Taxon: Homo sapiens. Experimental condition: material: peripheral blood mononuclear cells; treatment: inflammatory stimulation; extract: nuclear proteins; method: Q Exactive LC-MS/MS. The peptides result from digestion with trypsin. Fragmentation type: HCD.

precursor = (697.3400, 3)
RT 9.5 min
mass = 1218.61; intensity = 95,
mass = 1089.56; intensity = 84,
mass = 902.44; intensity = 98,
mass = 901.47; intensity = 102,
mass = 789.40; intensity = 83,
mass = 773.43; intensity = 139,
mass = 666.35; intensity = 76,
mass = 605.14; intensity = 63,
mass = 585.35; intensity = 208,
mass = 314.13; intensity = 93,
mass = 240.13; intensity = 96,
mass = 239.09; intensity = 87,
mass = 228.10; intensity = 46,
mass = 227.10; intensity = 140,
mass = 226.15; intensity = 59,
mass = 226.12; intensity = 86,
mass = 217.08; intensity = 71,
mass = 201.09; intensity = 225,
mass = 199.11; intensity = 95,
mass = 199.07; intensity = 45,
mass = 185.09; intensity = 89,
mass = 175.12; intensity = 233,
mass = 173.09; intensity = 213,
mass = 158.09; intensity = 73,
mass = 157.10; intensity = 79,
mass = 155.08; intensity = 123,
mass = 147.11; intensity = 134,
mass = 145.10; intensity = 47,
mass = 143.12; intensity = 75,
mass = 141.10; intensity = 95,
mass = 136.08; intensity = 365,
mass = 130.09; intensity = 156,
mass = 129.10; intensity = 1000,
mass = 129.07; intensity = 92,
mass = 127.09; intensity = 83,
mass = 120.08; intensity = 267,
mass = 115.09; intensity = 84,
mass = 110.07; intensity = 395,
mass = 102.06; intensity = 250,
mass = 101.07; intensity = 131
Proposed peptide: AESPESSAIESTQSTPQKGR - high
Modifications: none
Calculated mass: 2088.9924 Da
Share of listed intensity explained: 32%
Backbone bonds with an ion: 8 of 19
Protein: Sister chromatid cohesion protein PDS5 homolog B (PDS5B, Q9NTI5)
Residues: 1356-1375
Species: Homo sapiens
Order not fixed by the main ion series: A1-E2, S3-A8, S11-T12, S14-T15, P16-G19
Interpreted peaks: {"102.06": "Imm-E", "175.12": "y1", "201.09": "b2", "173.09": "a2", "585.35": "y5", "773.43": "y7", "101.07": "Imm-Q", "901.47": "y8", "1218.61": "y11", "314.13": "int ESP", "1089.56": "y10", "666.35": "y12++", "158.09": "y1-NH3"}